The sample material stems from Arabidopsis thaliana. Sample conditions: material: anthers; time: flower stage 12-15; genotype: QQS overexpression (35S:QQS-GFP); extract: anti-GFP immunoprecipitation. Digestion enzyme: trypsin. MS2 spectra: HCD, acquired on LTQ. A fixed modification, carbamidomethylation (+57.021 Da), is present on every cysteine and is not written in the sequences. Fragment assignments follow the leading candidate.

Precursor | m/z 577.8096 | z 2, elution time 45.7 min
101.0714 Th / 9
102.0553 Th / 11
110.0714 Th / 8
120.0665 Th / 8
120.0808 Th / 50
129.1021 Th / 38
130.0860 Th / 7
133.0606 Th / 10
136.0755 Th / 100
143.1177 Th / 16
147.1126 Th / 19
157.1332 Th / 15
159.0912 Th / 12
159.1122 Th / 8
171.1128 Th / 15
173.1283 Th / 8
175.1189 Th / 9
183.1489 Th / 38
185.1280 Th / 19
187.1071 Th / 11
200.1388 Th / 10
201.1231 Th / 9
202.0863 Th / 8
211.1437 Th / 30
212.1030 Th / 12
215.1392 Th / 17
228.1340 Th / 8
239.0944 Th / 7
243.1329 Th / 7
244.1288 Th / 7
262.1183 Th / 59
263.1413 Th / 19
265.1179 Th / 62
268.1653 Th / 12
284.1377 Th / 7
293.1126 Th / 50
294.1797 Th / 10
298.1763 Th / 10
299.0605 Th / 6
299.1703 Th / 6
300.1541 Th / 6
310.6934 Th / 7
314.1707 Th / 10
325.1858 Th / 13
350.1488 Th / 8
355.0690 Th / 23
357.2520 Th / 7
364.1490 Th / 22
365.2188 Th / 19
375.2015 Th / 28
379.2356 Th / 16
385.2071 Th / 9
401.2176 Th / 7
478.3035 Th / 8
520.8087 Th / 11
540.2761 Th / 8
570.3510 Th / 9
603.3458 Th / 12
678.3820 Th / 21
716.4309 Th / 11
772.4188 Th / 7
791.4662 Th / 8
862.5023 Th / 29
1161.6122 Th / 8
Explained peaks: [(147.11, "y1 +K"), (365.22, "y3 +FA"), (478.30, "y4 +I"), (678.38, "y6 +AE"), (791.47, "y7 +I"), (862.50, "y8 +A"), (293.11, "b2 +YE"), (364.15, "b3 +A"), (129.10, "y1-H2O"), (130.09, "y1-NH3"), (200.14, "y2-H2O"), (201.12, "y2-NH3"), (265.12, "a2"), (314.17, "int EAI"), (385.21, "int EAIA"), (102.06, "E immonium"), (120.08, "F immonium"), (136.08, "Y immonium")]
Matches: {"YEAIAEIFAK": "99%"}
Modifications: none; Calculated monoisotopic mass: 1153.6019 Da; Precursor error: +2.4 ppm; Bond coverage: 6 of 9; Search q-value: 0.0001